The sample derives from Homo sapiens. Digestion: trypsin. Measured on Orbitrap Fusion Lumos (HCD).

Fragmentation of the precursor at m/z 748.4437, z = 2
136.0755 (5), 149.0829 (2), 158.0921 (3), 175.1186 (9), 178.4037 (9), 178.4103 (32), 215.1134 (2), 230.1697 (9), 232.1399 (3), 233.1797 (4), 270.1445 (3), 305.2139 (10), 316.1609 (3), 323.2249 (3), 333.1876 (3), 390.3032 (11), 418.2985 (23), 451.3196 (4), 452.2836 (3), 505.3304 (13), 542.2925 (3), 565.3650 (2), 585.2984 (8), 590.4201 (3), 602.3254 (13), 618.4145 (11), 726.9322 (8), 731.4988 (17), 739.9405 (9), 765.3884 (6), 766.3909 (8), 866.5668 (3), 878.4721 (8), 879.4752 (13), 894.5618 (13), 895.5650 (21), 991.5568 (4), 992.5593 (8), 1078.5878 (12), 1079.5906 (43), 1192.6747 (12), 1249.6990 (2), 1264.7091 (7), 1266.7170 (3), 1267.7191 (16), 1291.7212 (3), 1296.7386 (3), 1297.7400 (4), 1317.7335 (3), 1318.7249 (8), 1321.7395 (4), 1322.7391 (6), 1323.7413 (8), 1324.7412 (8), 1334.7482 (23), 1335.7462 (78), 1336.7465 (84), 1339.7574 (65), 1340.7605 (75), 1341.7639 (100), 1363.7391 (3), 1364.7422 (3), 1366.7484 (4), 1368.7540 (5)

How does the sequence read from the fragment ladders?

Precursor: m/z 748.4437; charge: 2+; neutral mass: 1494.873 Da.

The y-ion series, read from the C-terminus, with a start of 19.018 (water plus a proton):
y1 175.1186: +156.1008 = R
y2 232.1399: +57.0213 = G
y3 333.1876: +101.0477 = T
y(n) 602.3254: +269.1378 = unidentified residues
y(n) 765.3884: +163.0630 = Y
y(n) 878.4721: +113.0837 = L/I
y(n) 991.5568: +113.0847 = L/I
y(n) 1078.5878: +87.0310 = S
How far from the last y ion to MH+? 417.29 = L/I with the terminal +304.21

Series: b; read from: N-terminus; start: a proton (1.007):
b1 418.2985: +417.2912 = L/I with the terminal +304.21
b2 505.3304: +87.0319 = S
b3 618.4145: +113.0841 = L/I
b4 731.4988: +113.0843 = L/I
b5 894.5618: +163.0630 = Y

The steps fix (tmtpro)-LSLLY{269.1378}TGR, where a mass stands for residues that they leave open. I and L are not distinguished.

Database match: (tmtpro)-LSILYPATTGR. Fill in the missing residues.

Gap 269.1378 -> PAT (269.138)
The whole peptide comes to 1494.873 Da, against 1494.873 measured.

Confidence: 99%
What each peak is: y1 at 175.12; y2 at 232.14; y3 at 333.19; y6 at 602.33; y7 at 765.39; y8 at 878.47; y9 at 991.56; y10 at 1078.59; b1 at 418.30; b2 at 505.33; b3 at 618.41; b4 at 731.50; b5 at 894.56; y1-17 at 158.09; y2-17 at 215.11; y3-17 at 316.16; y6-17 at 585.30; a1 at 390.30; a3 at 590.42; a5 at 866.57; internal-PAT at 270.14; immonium Y at 136.08; tag ion at 305.21